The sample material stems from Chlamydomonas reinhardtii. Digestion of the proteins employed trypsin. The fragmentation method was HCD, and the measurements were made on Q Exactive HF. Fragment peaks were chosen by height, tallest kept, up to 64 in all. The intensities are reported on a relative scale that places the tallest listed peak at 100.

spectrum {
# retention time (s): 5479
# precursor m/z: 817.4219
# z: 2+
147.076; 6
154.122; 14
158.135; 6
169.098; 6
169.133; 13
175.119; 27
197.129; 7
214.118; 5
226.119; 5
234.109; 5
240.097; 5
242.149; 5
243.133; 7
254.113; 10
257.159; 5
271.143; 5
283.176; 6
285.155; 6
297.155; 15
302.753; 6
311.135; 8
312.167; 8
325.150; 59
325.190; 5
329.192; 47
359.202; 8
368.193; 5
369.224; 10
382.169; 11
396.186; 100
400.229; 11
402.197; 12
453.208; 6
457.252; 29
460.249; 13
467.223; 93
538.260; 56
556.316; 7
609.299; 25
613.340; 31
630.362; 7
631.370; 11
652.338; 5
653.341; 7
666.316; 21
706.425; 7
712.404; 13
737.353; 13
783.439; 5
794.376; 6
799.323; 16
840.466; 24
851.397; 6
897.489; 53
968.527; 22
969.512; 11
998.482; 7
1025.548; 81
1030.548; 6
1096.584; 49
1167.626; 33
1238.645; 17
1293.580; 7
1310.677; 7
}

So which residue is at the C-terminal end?
R, that is, arginine.

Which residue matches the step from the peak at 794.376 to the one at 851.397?
That is a gap of 57.021, so it matches glycine (G) (residue mass 57.021).

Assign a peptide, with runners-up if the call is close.
[Gln->pyro-Glu]-QAAAAAAAGAGGAVGVGAPGR
Estimated confidence: very high

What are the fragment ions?
int(AP) (169.098); y1 (175.119); int(AAA) (214.118); a3 (226.119); b3 (254.113); int(AAAA) (285.155); a4 (297.155); y3-NH3 (312.167); b4 (325.150); y3 (329.192); a5 (368.193); b5 (396.186); y4 (400.229); y5 (457.252); b6 (467.223); b7 (538.260); y6 (556.316); b8 (609.299); y7 (613.340); b9 (666.316); y8 (712.404); b10 (737.353); y9 (783.439); b11 (794.376); y10 (840.466); b12 (851.397); y11 (897.489); y12 (968.527); y13 (1025.548); y14 (1096.584); y15 (1167.626); y16 (1238.645)